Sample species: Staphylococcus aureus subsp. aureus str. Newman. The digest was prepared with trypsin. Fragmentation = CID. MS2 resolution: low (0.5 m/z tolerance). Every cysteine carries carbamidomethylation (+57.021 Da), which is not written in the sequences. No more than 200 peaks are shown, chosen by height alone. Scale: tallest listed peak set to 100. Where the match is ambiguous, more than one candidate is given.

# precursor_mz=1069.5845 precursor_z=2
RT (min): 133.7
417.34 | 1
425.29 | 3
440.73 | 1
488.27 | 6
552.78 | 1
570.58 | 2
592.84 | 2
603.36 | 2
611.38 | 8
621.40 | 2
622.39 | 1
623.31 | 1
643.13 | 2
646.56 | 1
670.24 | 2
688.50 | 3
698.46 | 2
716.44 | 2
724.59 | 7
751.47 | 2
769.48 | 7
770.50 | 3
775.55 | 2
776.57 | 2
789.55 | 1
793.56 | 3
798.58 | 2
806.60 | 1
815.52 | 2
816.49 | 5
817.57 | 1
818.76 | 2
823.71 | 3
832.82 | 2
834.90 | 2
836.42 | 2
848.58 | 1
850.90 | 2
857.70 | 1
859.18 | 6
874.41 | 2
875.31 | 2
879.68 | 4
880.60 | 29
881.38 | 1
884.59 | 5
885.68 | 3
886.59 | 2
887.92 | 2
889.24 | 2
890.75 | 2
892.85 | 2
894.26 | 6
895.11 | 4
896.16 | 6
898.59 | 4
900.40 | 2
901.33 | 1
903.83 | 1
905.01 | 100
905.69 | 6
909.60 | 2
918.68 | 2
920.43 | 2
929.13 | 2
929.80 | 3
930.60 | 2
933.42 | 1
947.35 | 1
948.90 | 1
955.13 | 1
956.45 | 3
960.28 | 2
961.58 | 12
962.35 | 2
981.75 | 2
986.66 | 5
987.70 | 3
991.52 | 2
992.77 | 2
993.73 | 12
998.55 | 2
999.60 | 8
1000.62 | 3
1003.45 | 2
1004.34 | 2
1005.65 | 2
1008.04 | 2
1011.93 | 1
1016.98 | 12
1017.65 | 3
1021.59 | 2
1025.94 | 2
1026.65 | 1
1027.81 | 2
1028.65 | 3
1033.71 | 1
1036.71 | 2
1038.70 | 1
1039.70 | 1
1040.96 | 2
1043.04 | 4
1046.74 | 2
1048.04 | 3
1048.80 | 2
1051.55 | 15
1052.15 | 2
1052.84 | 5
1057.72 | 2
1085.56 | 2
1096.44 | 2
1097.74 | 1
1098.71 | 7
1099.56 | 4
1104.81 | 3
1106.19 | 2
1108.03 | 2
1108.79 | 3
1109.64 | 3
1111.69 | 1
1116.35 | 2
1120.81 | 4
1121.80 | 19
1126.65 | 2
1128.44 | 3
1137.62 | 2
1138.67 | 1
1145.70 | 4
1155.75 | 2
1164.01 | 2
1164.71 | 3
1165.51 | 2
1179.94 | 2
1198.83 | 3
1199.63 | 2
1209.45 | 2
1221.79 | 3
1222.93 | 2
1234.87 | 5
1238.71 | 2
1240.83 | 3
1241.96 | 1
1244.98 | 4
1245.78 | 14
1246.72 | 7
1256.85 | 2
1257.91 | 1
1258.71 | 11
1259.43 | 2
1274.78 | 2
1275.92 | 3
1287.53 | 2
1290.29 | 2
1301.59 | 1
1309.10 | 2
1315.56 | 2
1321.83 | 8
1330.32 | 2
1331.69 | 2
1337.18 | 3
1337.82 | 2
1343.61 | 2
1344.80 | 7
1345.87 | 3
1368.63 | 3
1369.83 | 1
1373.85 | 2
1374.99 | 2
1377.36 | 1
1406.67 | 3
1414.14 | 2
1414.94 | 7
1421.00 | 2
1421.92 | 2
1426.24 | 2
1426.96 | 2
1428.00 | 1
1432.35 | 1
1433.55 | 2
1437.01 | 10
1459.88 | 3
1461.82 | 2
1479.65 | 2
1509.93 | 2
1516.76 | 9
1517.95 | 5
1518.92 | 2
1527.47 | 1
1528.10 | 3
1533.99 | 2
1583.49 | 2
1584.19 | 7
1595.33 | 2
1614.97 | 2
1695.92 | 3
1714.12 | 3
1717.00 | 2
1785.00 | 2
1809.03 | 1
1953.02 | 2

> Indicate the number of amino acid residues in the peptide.
20 residues in total.

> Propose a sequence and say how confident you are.
- TDIPQFDSIQIGVISVAAQK(+8) [firm]

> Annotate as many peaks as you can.
425.29: y(4) | 611.38: y(6) | 724.59: y(7) | 823.71: y(8) | 880.60: y(9) | 905.01: y(17)++ | 961.58: y(18)++ | 993.73: y(10) | 999.60: b(9)-H2O | 1017.65: b(9) | 1104.81: y(11)-NH3 | 1121.80: y(11) | 1145.70: b(10) | 1234.87: y(12) | 1240.83: b(11)-H2O | 1241.96: b(11)-H2O isotope | 1258.71: b(11) | 1321.83: y(13) | 1414.94: b(13) | 1437.01: y(14) | 1528.10: b(14) | 1614.97: b(15) | 1695.92: b(16)-H2O | 1714.12: b(16)

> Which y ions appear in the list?
y4, y6, y7, y8, y9, y10, y11, y12, y13, y14, y17 and y18.